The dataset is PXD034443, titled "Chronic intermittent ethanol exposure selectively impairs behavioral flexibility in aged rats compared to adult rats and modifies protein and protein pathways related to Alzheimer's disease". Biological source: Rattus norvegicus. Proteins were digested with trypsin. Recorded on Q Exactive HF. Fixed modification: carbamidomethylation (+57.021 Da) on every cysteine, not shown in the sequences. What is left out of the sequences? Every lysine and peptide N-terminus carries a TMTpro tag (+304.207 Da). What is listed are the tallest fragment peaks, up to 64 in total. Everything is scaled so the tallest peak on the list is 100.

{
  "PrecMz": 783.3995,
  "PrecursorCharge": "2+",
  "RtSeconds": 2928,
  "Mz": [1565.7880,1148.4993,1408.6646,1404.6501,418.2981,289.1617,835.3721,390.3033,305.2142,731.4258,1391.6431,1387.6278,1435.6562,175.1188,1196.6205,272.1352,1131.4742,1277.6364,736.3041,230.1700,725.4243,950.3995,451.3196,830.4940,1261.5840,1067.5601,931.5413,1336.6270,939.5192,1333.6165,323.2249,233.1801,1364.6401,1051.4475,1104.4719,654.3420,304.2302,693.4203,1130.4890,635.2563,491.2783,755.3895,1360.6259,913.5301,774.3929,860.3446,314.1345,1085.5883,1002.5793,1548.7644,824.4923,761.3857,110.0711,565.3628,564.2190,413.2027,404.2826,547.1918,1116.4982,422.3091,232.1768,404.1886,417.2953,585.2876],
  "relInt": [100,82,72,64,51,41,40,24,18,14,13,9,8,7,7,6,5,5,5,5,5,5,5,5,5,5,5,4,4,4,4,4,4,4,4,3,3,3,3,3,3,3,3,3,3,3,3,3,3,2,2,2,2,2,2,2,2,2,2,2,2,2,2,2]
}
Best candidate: LPTDVTACDNR
Posterior probability: 99%
Other contenders: -
Formula: C58[13C]7H109N17[15N]2O23S
Precursor error: +0.3 ppm
Bonds covered: 10 of 10
From protein: NudC domain-containing protein 1 (Nudcd1, A0A9K3Y8F7)
Taxon: Rattus norvegicus
Observed mass: 1564.784 Da
Stretches of unproven order: none
Peak identities: 175.12: y1, 289.16: y2, 404.19: y3, 564.22: y4, 635.26: y5, 736.30: y6, 835.37: y7, 950.40: y8, 1051.45: y9, 1148.50: y10, 418.30: b1, 731.43: b4, 830.49: b5, 931.54: b6, 1002.58: b7, 1277.64: b9, 272.14: y2-NH3, 547.19: y4-NH3, 1130.49: y10-H2O, 1131.47: y10-NH3, 913.53: b6-H2O, 390.30: a1, 774.39: precursor-H2O 2+, 1565.79: precursor, 314.13: internal-PTD, 413.20: internal-PTDV, 585.29: internal-PTDVTA, 305.21: intact tag